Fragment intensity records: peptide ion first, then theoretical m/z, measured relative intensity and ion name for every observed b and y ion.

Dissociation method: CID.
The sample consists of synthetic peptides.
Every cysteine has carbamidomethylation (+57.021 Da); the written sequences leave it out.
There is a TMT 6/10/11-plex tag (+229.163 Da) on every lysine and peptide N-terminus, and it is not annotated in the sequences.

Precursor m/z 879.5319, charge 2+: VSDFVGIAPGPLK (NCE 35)
329.239	5 = b1
376.276	9 = y1
416.271	2 = b2
489.360	1 = y2
531.298	32 = b3
586.413	12 = y3
643.434	10 = y4
678.366	17 = b4
740.487	100 = y5
777.434	27 = b5
811.524	36 = y6
834.456	22 = b6
924.608	4 = y7
947.540	38 = b7
981.629	21 = y8
1018.577	54 = b8
1080.698	7 = y9
1115.630	1 = b9
1172.651	4 = b10
1227.766	17 = y10
1342.793	2 = y11
1382.788	4 = b12
1429.825	4 = y12

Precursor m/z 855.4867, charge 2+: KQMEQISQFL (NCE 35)
279.170	1 = y2
494.261	1 = y4
552.318	35 = b5^2
587.428	6 = b1
608.860	46 = b6^2
652.376	32 = b7^2
715.487	9 = b2
716.405	74 = b8^2
735.404	1 = y6
789.939	100 = b9^2
975.570	10 = b4
1103.628	10 = b5
1216.712	14 = b6
1303.744	7 = b7
1431.803	2 = b8

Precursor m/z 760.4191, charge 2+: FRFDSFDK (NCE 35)
376.276	79 = y1
377.239	13 = b1
398.221	2 = b4^2
491.303	11 = y2
533.340	6 = b2
572.303	19 = y7^2
572.785	8 = b7^2
638.371	4 = y3
680.408	2 = b3
725.403	71 = y4
795.435	74 = b4
840.430	5 = y5
882.467	2 = b5
987.498	11 = y6
1029.536	3 = b6
1143.600	6 = y7
1144.562	100 = b7

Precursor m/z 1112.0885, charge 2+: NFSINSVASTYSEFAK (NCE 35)
344.213	10 = b1
376.276	15 = y1
447.313	13 = y2
491.282	16 = b2
578.314	32 = b3
594.381	25 = y3
691.398	21 = b4
723.424	13 = y4
805.441	38 = b5
810.456	30 = y5
892.473	37 = b6
973.519	58 = y6
991.541	45 = b7
1062.578	46 = b8
1074.567	26 = y7
1149.610	14 = b9
1161.599	50 = y8
1232.636	100 = y9
1250.658	7 = b10
1331.704	21 = y10
1413.721	5 = b11
1418.736	28 = y11
1500.753	6 = b12
1532.779	43 = y12
1629.796	15 = b13
1645.864	10 = y13
1732.896	17 = y14
1776.864	8 = b14
1847.901	11 = b15
1879.964	6 = y15

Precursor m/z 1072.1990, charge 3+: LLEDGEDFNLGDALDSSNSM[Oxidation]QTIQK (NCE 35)
343.254	2 = b1
376.276	52 = y1
456.338	8 = b2
497.284	2 = y6^2
504.334	100 = y2
540.800	4 = y7^2
585.381	12 = b3
597.821	7 = y8^2
617.418	41 = y3
641.337	9 = y9^2
684.853	20 = y10^2
700.408	18 = b4
718.466	47 = y4
742.367	15 = y11^2
757.429	18 = b5
798.909	10 = y12^2
834.427	9 = y13^2
846.525	23 = y5
886.472	25 = b6
891.941	7 = y14^2
920.451	30 = y15^2
976.993	12 = y16^2
993.560	28 = y6
1001.499	28 = b7
1034.015	17 = y17^2
1080.592	9 = y7
1107.549	5 = y18^2
1148.567	41 = b8
1165.063	5 = y19^2
1194.635	22 = y8
1229.584	5 = y20^2
1258.095	1 = y21^2
1262.610	39 = b9
1281.667	28 = y9
1315.608	4 = y22^2
1368.699	13 = y10
1375.694	75 = b10
1432.716	19 = b11
1436.671	2 = y24^2
1483.726	30 = y11
1547.743	24 = b12
1596.810	5 = y12
1618.780	25 = b13
1667.847	2 = y13
1731.864	42 = b14
1839.896	2 = y15
1846.891	24 = b15
1933.923	9 = b16

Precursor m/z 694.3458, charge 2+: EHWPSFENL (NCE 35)
359.213	2 = b1
390.206	1 = b4^2
433.722	2 = b5^2
496.272	14 = b2
507.256	3 = b6^2
522.256	6 = y4
571.777	32 = b7^2
609.288	1 = y5
628.799	100 = b8^2
682.351	32 = b3
706.341	17 = y6
779.404	2 = b4
866.436	4 = b5
892.420	9 = y7
1013.504	5 = b6
1029.479	1 = y8
1142.547	4 = b7

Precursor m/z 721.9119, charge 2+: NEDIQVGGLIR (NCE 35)
288.203	1 = y2
344.213	8 = b1
401.287	1 = y3
458.309	3 = y4
473.256	16 = b2
515.330	12 = y5
588.283	100 = b3
614.398	7 = y6
701.367	22 = b4
742.457	7 = y7
829.425	18 = b5
855.541	91 = y8
928.494	14 = b6
970.568	20 = y9
985.515	4 = b7
1042.537	12 = b8
1099.611	7 = y10
1155.621	14 = b9
1268.705	14 = b10